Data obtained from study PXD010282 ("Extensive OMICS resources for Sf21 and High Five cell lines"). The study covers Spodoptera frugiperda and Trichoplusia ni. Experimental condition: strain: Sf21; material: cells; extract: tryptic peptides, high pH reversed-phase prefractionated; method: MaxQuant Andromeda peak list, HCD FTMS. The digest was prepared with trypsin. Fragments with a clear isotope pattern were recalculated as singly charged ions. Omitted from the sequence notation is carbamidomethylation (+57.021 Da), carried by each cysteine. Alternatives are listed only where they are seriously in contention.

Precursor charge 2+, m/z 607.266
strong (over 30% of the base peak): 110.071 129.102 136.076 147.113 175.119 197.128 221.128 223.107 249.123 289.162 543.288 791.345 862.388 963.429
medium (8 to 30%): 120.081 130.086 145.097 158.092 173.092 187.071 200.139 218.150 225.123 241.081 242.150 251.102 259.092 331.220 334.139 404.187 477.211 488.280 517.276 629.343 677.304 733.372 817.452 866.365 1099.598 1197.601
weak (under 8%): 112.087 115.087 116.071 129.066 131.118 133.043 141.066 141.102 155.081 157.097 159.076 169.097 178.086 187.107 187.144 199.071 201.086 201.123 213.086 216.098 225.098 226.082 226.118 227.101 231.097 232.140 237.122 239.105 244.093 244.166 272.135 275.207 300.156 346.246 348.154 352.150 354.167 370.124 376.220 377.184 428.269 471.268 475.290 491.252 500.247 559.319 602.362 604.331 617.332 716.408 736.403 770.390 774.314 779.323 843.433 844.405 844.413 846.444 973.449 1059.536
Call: SYTANCLDNR 99%
Modified residues: only the fixed ones; Calculated mass: 1212.5193 Da; Matched intensity: 35%; Bonds covered: 8 of 9; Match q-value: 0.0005; Neutral mass: 1212.517 Da; Residues the ladder does not order: S1-Y2
Matched peaks:
- 175.12: y1 +R
- 289.16: y2 +N
- 404.19: y3 +D
- 517.28: y4 +L
- 677.30: y5 +C
- 791.35: y6 +N
- 862.39: y7 +A
- 963.43: y8 +T
- 251.10: b2 +SY
- 352.15: b3 +T
- 158.09: y1-NH3
- 272.14: y2-NH3
- 500.25: y4-NH3
- 774.31: y6-NH3
- 334.14: b3-H2O
- 223.11: a2
- 112.09: imm(R-NH3)
- 133.04: imm(C(cam))
- 136.08: imm(Y)